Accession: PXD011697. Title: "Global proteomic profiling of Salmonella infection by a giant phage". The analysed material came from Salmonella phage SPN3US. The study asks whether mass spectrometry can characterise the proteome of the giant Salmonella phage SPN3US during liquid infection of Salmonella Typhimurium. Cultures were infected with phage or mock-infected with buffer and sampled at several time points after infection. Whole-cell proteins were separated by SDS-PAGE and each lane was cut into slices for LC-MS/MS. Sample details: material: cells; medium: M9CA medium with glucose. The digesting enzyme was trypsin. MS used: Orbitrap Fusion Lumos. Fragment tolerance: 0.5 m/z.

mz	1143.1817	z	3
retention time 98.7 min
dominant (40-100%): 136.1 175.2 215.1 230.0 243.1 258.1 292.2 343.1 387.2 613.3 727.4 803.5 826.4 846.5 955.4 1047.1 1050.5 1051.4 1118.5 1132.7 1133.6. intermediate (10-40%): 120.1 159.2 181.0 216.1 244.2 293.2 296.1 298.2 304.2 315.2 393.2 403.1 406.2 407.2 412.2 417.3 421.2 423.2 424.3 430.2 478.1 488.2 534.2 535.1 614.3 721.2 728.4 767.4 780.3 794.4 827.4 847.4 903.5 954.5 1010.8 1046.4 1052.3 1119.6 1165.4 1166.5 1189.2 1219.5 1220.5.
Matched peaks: [(175.2, "y1 +R"), (304.2, "y2 +E"), (417.3, "y3 +L"), (613.3, "y5 +PV"), (727.4, "y6 +N"), (826.4, "y7 +V"), (955.4, "y8 +E"), (1118.5, "y9 +Y"), (1219.5, "y10 +T"), (803.5, "y13(2+) +PC(cam)E"), (230.0, "b2 +ND"), (343.1, "b3 +L"), (430.2, "b4 +S"), (721.2, "b7 +YAG"), (120.1, "imm(F)"), (136.1, "imm(Y)"), (614.3, "y5+i"), (728.4, "y6+i"), (827.4, "y7+i"), (1119.6, "y9+i")]
Proposed peptide: NDLSYAGNFLNMM(ox)FSTPC(cam)ETYEVNPVLER
Confidence: 50%
Not ruled out: NDLSYAGNFLNM(ox)MFSTPC(cam)ETYEVNPVLER [50%]
The peaks do not settle the modification site.
Precursor neutral mass: 3426.523 Da